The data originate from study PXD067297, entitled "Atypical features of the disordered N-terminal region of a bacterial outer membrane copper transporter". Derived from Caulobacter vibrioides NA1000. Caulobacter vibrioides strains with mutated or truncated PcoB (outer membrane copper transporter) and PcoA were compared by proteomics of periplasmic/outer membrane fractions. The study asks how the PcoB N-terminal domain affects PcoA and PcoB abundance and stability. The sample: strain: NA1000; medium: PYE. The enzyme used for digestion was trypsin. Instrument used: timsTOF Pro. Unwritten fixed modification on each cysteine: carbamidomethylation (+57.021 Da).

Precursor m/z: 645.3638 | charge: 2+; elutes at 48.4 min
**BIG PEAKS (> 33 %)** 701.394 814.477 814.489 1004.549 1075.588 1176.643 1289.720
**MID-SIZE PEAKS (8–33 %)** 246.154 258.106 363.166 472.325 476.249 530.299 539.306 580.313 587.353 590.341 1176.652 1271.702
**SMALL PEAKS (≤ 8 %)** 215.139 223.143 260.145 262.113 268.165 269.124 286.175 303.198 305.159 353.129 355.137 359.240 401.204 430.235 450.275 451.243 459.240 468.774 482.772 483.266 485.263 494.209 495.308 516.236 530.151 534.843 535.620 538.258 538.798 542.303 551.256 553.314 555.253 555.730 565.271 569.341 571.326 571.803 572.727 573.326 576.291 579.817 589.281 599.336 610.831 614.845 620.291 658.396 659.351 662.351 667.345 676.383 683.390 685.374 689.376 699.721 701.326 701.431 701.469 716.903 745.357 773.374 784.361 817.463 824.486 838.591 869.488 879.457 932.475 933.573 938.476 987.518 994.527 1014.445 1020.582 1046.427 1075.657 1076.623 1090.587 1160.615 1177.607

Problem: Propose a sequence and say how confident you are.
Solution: ITAW[+3.9949]LNDLLAR [highly likely]

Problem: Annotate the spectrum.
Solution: {"701.394": "y6", "814.477": "y7", "1075.588": "y9", "1004.549": "y8", "1289.720": "precursor", "1176.643": "y10", "587.353": "y5", "363.166": "int. TAW[+3.9949]", "476.249": "b4", "580.313": "y10-NH3²⁺", "246.154": "y2", "472.325": "y4", "286.175": "b3", "579.817": "y10-H2O²⁺", "571.326": "b5-H2O", "268.165": "b3-H2O", "215.139": "b2", "359.240": "y3", "569.341": "y5-H2O", "683.390": "y6-H2O", "987.518": "y8-NH3"}

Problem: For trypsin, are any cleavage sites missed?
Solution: Zero missed sites.

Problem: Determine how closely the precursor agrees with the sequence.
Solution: We calculate m/z 645.3642, so the error is -0.7 ppm.